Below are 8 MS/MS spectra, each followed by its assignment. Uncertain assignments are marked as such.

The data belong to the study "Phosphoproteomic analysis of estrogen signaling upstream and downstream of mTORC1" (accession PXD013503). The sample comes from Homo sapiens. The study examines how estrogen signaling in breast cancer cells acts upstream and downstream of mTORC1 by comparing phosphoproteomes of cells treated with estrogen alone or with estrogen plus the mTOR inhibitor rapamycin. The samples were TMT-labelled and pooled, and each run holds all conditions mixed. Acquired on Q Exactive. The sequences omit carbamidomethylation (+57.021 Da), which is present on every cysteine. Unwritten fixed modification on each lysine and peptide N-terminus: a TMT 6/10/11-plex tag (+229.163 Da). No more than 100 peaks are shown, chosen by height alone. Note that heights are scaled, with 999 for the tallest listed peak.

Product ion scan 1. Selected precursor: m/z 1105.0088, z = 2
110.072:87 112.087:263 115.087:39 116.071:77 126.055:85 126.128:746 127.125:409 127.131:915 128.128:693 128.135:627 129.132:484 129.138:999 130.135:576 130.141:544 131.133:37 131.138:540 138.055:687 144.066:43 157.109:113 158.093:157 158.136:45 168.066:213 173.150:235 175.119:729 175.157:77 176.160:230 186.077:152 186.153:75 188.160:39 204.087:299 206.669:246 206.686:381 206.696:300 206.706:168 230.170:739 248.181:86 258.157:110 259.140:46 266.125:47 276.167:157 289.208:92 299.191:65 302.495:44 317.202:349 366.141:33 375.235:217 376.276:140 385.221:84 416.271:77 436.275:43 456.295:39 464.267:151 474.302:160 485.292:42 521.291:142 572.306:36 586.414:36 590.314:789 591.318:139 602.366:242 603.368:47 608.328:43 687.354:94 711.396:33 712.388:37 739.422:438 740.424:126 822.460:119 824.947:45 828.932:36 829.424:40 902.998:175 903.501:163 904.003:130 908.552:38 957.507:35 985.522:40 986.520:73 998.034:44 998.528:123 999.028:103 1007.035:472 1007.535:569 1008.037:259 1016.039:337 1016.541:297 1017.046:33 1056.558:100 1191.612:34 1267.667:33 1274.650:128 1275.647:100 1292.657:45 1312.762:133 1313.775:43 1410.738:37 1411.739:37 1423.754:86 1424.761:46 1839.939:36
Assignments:
110.072: imm. H
112.087: imm. R-NH3
126.128: reporter ion
127.125: reporter ion
127.131: reporter ion
128.128: reporter ion
128.135: reporter ion
129.132: reporter ion
129.138: reporter ion
130.135: reporter ion
130.141: reporter ion
131.133: reporter ion
131.138: reporter ion
157.109: y1-H2O
158.093: y1-NH3
175.119: y1
230.170: cleaved tag
258.157: y2-H2O
259.140: y2-NH3
276.167: y2
289.208: a1
317.202: b1
375.235: y3
436.275: a2
456.295: y4-H2O
464.267: b2
474.302: y4
521.291: b3
590.314: b4-H3PO4
591.318: b4-H3PO4 isotope
602.366: y5
603.368: y5 isotope
712.388: y12-H3PO4++
739.422: y6
740.424: y6 isotope
822.460: y7-H3PO4
957.507: b7-H3PO4
985.522: y8-H3PO4
1056.558: y9-H3PO4
1191.612: b9-H3PO4
1423.754: y12-H3PO4
1424.761: y12-H3PO4 isotope
Candidate peptides:
1. SFGS[+79.9663]PNRAYT[+79.9663]HQVVTR [98%]
Formula: C87[13C]4H144N27[15N]O32P2 | Theoretical neutral mass: 2208.0081 Da | Protein match: Cyclin-dependent kinase 7 (CDK7, P50613) | Protein positions: 161-176

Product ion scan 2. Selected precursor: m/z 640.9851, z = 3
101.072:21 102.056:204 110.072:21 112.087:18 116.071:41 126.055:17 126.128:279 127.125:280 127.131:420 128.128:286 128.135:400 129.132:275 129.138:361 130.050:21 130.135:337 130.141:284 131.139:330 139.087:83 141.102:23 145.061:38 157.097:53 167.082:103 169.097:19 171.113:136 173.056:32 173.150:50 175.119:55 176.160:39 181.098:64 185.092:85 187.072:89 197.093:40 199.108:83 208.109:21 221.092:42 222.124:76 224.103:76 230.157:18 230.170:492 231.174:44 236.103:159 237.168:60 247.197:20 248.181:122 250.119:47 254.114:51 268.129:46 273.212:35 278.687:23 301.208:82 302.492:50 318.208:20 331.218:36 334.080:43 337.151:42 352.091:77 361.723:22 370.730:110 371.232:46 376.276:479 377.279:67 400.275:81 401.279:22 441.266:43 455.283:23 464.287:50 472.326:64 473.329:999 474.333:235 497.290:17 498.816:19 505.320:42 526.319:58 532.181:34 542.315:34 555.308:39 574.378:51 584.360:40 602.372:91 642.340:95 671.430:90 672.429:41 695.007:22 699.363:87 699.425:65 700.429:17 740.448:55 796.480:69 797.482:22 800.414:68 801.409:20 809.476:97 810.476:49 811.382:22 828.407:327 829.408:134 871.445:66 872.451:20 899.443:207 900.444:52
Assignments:
102.056: imm. E
126.128: reporter ion
127.125: reporter ion
127.131: reporter ion
128.128: reporter ion
128.135: reporter ion
129.132: reporter ion
129.138: reporter ion
130.135: reporter ion
130.141: reporter ion
131.139: reporter ion
230.170: cleaved tag
231.174: cleaved tag isotope
237.168: y2++
278.687: y3-H2O++
334.080: int. PSS[+79.9663]-H2O
352.091: int. PSS[+79.9663]
370.730: y5-H3PO4++
371.232: y5-H3PO4++ isotope
376.276: y1
377.279: y1 isotope
441.266: b2
473.329: y2
474.333: y2 isotope
555.308: b3
574.378: y3
671.430: y4
672.429: y4 isotope
699.363: b5
740.448: y5-H3PO4
800.414: a6
801.409: a6 isotope
811.382: b6-NH3
828.407: b6
829.408: b6 isotope
871.445: a7
872.451: a7 isotope
899.443: b7
900.444: b7 isotope
Candidate peptides:
1. PNNSGEAPSS[+79.9663]PTPK [90%]
2. PNNSGEAPS[+79.9663]SPTPK [5%]
Too few site-determining ions to place the modification firmly.
Formula: C73[13C]8H132N19[15N]2O30P | Theoretical neutral mass: 1919.9396 Da | Protein match: DNA ligase 3 (LIG3, P49916) | Protein positions: 233-246

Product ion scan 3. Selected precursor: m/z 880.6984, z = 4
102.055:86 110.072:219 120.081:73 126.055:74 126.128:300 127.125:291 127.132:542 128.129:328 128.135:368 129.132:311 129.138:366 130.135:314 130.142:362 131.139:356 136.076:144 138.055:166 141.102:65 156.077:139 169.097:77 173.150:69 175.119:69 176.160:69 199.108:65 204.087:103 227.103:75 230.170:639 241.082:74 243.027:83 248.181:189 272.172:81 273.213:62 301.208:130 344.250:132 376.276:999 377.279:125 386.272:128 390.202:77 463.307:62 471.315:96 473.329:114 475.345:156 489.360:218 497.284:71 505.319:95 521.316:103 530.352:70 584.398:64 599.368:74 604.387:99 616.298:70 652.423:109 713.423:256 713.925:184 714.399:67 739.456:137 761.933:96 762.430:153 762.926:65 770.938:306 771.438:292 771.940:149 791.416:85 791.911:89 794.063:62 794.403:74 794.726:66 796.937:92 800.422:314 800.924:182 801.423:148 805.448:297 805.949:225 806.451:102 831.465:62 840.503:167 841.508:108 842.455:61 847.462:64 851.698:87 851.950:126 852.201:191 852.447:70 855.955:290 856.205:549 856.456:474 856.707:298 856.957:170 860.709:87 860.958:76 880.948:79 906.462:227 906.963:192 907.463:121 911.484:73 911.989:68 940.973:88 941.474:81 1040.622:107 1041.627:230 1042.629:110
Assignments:
126.128: reporter ion
127.125: reporter ion
127.132: reporter ion
128.129: reporter ion
128.135: reporter ion
129.132: reporter ion
129.138: reporter ion
130.135: reporter ion
130.142: reporter ion
131.139: reporter ion
136.076: imm. Y
230.170: cleaved tag
376.276: y1
377.279: y1 isotope
386.272: b1
489.360: y2
521.316: b8++
599.368: b9++
652.423: y3
713.423: b11++
713.925: b11++ isotope
739.456: y4
761.933: b12-H2O++
762.430: b12-NH3++
762.926: b12-NH3++ isotope
770.938: b12++
771.438: b12++ isotope
771.940: b12++ 2nd isotope
791.416: y11-H2O++
791.911: y11-H2O++ isotope
800.422: y11++
800.924: y11++ isotope
801.423: y11++ 2nd isotope
805.448: b13-H3PO4++
805.949: b13-H3PO4++ isotope
806.451: b13-H3PO4++ 2nd isotope
840.503: y5
841.508: y5 isotope
855.955: prec-H3PO4++++
856.205: prec-H3PO4++++ isotope
856.456: prec-H3PO4++++ 2nd isotope
856.707: prec-H3PO4++++ 3rd isotope
906.462: y13++
906.963: y13++ isotope
907.463: y13++ 2nd isotope
911.484: b15-H3PO4++
911.989: b15-H3PO4++ isotope
940.973: y14-H3PO4++
941.474: y14-H3PO4++ isotope
1040.622: y7
1041.627: b8
1042.629: b8 isotope
Candidate peptides:
1. RVTGGLLDRLDDS[+79.9663]PDQCRDSITSYLK picked at isotope +1 [99%]
Formula: C140[13C]8H247N40[15N]2O52PS | Theoretical neutral mass: 3517.7642 Da | Protein match: Ankyrin-3 (ANK3, Q12955) | Protein positions: 4217-4242

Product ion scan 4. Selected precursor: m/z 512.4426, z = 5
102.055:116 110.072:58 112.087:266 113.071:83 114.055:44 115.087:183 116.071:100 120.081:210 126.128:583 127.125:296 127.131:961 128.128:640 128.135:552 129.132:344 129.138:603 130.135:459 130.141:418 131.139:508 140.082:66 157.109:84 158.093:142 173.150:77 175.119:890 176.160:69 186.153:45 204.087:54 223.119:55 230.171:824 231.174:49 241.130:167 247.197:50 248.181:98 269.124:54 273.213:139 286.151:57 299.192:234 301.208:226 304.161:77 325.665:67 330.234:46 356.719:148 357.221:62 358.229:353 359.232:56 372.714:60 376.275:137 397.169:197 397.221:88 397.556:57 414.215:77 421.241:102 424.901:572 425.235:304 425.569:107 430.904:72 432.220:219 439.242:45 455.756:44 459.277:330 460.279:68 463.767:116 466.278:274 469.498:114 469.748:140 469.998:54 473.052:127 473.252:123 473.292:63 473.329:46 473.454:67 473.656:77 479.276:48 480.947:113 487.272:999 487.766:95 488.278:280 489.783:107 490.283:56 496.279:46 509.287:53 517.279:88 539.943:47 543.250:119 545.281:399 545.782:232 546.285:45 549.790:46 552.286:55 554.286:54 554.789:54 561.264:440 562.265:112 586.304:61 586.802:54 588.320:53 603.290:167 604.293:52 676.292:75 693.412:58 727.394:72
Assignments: nothing assigned
Candidate peptides: unassigned

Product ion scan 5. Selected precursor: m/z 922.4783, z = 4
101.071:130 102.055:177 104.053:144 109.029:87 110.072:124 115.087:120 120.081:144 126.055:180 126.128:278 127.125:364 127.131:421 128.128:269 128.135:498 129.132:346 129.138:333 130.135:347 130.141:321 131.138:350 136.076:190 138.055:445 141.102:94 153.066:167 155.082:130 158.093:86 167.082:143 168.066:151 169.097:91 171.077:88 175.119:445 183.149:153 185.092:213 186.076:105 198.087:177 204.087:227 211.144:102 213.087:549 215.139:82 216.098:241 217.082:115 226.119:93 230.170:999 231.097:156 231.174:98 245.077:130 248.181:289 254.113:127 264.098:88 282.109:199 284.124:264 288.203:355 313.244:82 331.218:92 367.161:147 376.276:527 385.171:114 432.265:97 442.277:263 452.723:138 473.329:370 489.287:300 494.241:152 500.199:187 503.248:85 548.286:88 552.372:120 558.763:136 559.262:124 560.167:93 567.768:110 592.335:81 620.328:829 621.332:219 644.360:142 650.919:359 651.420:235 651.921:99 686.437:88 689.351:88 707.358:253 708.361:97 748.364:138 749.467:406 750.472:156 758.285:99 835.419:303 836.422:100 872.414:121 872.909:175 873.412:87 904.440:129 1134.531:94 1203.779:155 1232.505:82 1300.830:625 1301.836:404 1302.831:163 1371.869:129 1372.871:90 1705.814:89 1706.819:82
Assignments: nothing assigned
Candidate peptides: none found

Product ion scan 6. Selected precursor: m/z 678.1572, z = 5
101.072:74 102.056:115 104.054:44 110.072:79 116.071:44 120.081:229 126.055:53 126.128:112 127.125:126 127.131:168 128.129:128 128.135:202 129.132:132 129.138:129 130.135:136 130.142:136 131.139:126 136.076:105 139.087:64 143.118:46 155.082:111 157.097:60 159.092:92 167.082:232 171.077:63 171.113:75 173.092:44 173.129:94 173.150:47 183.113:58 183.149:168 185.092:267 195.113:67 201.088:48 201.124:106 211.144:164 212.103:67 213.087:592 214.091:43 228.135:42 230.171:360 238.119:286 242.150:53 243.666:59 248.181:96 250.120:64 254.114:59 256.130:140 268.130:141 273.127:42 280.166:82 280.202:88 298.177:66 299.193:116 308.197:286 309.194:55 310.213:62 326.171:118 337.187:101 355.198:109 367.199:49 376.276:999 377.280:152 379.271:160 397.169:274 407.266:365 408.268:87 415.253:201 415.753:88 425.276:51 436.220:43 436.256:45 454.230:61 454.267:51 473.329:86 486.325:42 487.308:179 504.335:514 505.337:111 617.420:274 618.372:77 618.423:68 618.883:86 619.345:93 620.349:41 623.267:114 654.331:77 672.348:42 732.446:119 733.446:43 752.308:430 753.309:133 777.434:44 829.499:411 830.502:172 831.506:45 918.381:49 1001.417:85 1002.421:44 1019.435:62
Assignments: nothing assigned
Candidate peptides: no peptide assigned

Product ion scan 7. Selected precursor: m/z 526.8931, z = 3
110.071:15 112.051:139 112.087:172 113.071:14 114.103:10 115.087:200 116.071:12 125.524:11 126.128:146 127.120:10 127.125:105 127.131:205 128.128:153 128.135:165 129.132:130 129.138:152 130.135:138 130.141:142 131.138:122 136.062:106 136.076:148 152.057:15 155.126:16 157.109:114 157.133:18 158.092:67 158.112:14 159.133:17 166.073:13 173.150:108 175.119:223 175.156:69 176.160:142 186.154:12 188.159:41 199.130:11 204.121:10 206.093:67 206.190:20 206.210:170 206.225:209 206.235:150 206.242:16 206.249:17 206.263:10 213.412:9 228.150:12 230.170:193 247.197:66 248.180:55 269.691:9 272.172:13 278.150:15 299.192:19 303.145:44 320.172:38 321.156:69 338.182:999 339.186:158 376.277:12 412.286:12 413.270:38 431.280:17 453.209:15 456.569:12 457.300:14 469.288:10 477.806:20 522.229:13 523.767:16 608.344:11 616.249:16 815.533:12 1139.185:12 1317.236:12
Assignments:
112.087: imm. R-NH3
126.128: reporter ion
127.120: reporter ion
127.125: reporter ion
127.131: reporter ion
128.128: reporter ion
128.135: reporter ion
129.132: reporter ion
129.138: reporter ion
130.135: reporter ion
130.141: reporter ion
131.138: reporter ion
136.076: imm. Y
157.109: y1-H2O
158.092: y1-NH3
158.112: y1-H2O isotope
175.119: y1
228.150: b2-H3PO4++
230.170: cleaved tag
320.172: y2-H2O
321.156: y2-NH3
338.182: y2
339.186: y2 isotope
453.209: y3
Candidate peptides:
1. S[+79.9663]RSYS[+79.9663]RDYR [45%]
2. S[+79.9663]RS[+79.9663]YSRDYR [35%]
3. S[+79.9663]RSY[+79.9663]SRDYR [10%]
Too few site-determining ions to place the modification firmly.
Protein match: Transformer-2 protein homolog beta (TRA2B, P62995) | Protein positions: 83-91

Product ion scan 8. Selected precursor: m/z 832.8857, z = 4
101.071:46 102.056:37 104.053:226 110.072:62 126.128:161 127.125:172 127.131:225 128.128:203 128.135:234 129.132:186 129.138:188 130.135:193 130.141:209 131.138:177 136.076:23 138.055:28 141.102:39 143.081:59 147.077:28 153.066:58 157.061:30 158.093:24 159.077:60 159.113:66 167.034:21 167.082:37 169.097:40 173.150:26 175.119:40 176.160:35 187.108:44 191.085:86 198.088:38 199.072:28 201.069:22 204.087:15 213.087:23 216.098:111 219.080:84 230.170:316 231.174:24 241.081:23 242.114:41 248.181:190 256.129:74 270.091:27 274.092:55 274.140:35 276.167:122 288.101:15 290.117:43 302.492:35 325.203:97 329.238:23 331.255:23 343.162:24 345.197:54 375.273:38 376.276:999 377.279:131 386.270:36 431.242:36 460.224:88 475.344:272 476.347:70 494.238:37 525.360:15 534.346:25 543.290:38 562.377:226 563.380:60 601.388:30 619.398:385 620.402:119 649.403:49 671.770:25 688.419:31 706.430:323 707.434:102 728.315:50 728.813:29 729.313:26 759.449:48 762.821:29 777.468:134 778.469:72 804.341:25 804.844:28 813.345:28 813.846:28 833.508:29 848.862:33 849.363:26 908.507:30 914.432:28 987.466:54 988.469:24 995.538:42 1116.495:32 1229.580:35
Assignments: nothing assigned
Candidate peptides: none found